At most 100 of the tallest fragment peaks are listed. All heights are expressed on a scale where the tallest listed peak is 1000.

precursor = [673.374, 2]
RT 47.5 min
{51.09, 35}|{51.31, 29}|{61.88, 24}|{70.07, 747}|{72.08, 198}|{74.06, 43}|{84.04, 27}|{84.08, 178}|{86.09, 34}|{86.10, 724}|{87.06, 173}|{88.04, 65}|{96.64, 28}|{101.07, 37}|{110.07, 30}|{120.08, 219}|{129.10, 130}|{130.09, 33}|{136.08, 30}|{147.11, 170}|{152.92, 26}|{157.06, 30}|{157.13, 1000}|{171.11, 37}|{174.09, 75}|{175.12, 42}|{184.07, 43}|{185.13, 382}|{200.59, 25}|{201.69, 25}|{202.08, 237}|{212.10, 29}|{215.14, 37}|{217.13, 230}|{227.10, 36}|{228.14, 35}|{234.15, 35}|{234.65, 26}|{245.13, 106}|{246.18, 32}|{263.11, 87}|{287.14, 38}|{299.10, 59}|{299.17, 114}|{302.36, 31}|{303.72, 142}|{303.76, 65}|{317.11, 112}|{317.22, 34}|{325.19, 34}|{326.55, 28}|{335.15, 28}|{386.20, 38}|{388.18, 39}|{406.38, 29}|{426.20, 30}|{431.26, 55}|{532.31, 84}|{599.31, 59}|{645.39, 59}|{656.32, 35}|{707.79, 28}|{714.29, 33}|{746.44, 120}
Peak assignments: 72.08 V immonium; 74.06 T immonium; 84.08 K-NH3 immonium; 86.10 L/I immonium; 87.06 N immonium; 88.04 D immonium; 129.10 y1-H2O; 130.09 y1-NH3; 147.11 y1; 157.13 a2; 171.11 int(AV); 174.09 int(NS-CO); 184.07 int(NS-H2O); 185.13 b2; 202.08 int(NS); 215.14 int(TL); 228.14 int(IN); 246.18 y2; 287.14 int(TNA); 299.10 int(NSD-H2O); 299.17 b3; 317.11 int(NSD); 317.22 y3; 386.20 b4; 431.26 y4; 532.31 y5; 645.39 y6; 746.44 y7
Best hit: AINSDVTLTNAVK [90%]
Monoisotopic mass: 1344.7249 Da | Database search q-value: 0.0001 | Protein: Cell surface protein (FTRO_0010670, A0A3F3GY07) | Neutral mass: 1344.733 Da

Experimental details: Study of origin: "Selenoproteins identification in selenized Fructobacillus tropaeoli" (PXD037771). Sample species: Fructobacillus tropaeoli. Proteins were subjected to digestion with trypsin. Tandem mass spectra were obtained on Q Exactive HF by means of HCD fragmentation.